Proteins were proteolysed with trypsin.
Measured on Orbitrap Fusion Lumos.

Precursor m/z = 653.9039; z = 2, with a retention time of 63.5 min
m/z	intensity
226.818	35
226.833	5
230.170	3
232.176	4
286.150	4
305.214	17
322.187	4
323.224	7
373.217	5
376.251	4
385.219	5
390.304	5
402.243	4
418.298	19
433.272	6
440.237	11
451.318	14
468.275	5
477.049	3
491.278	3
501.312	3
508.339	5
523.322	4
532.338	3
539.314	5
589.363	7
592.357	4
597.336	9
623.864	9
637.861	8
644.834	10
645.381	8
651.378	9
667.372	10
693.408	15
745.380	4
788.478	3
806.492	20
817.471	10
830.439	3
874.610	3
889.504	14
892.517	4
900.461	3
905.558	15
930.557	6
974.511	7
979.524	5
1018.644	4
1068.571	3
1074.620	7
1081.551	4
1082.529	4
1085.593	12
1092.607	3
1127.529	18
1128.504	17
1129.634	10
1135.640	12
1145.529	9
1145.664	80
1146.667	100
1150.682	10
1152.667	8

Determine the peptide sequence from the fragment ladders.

Precursor record: m/z 653.9039 | charge 2+ | neutral mass 1305.793 Da.

Starting from water plus a proton (19.018), the y series reads from the C-terminus:
y? 402.243: +383.225 = a stretch that the mass alone does not identify
y? 501.312: +99.069 = V
y? 889.504: +388.192 = a stretch that the mass alone does not identify
MH+ exceeds the last y ion by 417.30, corresponding to L/I with the terminal +304.21

b ladder as read from the N-terminus, with a proton (1.007) as the base:
b1 418.298: +417.291 = L/I with the terminal +304.21
b3 592.357: +174.059 = tentatively S + S
b4 693.408: +101.051 = T
b5 806.492: +113.084 = L/I
b6 905.558: +99.066 = V
b7 1018.644: +113.086 = L/I
From the final b ion to the whole peptide (MH+ minus water): 270.15 = possibly N + R (order not shown)

These steps get as far as (+304.21)-L[174.059 Da]TLVL[270.15 Da], leaving the gaps open. Leu and Ile weigh the same, so both are written L.

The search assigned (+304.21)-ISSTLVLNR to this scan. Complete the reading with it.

- SS: calculated 174.064, observed 174.059
- NR: calculated 270.144, observed 270.15
Total: 1305.794 Da calculated, 1305.793 Da from the precursor.

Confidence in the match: firm, 99%
Ions assigned: 806.492: b5, 418.298: b1, 305.214: cleaved tag, 905.558: b6, 693.408: b4, 889.504: y8, 645.381: precursor-17(2+), 390.304: a1, 385.219: y3-17, 402.243: y3, 592.357: b3, 1018.644: b7, 501.312: y4, 788.478: b5-18